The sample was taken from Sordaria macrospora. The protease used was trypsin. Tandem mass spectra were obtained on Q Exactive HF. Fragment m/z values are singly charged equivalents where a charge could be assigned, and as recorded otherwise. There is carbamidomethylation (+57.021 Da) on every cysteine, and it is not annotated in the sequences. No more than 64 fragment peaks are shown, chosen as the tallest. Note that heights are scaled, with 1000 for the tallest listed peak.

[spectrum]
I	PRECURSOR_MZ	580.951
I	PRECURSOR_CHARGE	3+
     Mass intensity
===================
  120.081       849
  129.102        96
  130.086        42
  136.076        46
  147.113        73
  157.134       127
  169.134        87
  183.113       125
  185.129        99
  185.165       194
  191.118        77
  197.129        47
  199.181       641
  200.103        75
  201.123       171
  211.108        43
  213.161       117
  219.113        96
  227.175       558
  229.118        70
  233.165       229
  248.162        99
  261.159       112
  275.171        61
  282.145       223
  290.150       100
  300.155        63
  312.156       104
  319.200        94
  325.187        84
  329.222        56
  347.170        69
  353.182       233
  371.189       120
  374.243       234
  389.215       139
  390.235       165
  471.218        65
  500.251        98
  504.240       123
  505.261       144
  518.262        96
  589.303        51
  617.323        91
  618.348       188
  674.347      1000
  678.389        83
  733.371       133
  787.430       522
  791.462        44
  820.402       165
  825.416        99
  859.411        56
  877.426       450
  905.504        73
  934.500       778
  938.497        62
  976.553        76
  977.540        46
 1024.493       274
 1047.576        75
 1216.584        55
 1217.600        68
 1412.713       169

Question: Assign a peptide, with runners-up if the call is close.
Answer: EVAAFAQFGSDLDAATK (99%)

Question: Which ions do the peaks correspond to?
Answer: [(120.081, "immonium F"), (877.426, "y9"), (1024.493, "y10"), (353.182, "b4-H2O"), (282.145, "b3-H2O"), (618.348, "y6"), (201.123, "a2"), (820.402, "y8"), (390.235, "y4"), (505.261, "y5"), (733.371, "y7"), (504.240, "y10-NH3++"), (371.189, "b4"), (290.150, "internal AAF"), (248.162, "y2"), (500.251, "b5-H2O"), (129.102, "y1-H2O"), (518.262, "b5"), (319.200, "y3"), (147.113, "y1"), (229.118, "b2"), (347.170, "internal FAQ"), (300.155, "b3"), (859.411, "y9-H2O"), (589.303, "b6"), (211.108, "b2-H2O"), (130.086, "y1-NH3")]

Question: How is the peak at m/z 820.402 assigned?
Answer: m/z 820.402 is y8: the last 8 residues (SDLDAATK), charge 1+.

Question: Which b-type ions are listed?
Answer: b2, b3, b4, b5 and b6.